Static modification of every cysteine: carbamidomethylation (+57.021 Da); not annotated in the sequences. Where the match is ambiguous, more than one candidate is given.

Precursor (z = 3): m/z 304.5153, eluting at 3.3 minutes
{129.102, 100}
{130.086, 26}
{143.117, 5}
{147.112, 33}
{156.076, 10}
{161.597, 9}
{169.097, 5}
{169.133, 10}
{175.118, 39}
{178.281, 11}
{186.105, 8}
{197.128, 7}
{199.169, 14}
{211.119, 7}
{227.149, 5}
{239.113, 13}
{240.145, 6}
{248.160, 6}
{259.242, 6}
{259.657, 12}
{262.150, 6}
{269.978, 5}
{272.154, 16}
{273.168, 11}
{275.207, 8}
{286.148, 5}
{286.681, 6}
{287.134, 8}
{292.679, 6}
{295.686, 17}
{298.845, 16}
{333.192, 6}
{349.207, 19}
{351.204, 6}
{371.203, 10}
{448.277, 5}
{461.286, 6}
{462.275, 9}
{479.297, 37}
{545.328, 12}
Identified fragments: [(147.112, "y1"), (248.160, "y2"), (349.207, "y3"), (448.277, "y4"), (545.328, "y5"), (273.168, "y5 2+"), (129.102, "y1-H2O"), (130.086, "y1-NH3")]
What it could be:
1) KTHPVTTK, probability 99%
Molecular formula: C40H70N12O12
Theoretical neutral mass: 910.5236 Da
Mass error: +0.5 ppm
Matched intensity: 39%
Backbone bonds with an ion: 5 of 7
Source protein: L-lactate dehydrogenase (Ldhal6b, Q8BVP2)
Residues: 319-326
Protein's organism: Mus musculus
Observed mass: 910.524 Da
Order taken from the database: K1-H3

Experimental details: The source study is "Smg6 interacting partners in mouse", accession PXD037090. The sample is from Mus musculus. Digested with trypsin. Instrument: LTQ Orbitrap Elite; fragmentation: HCD.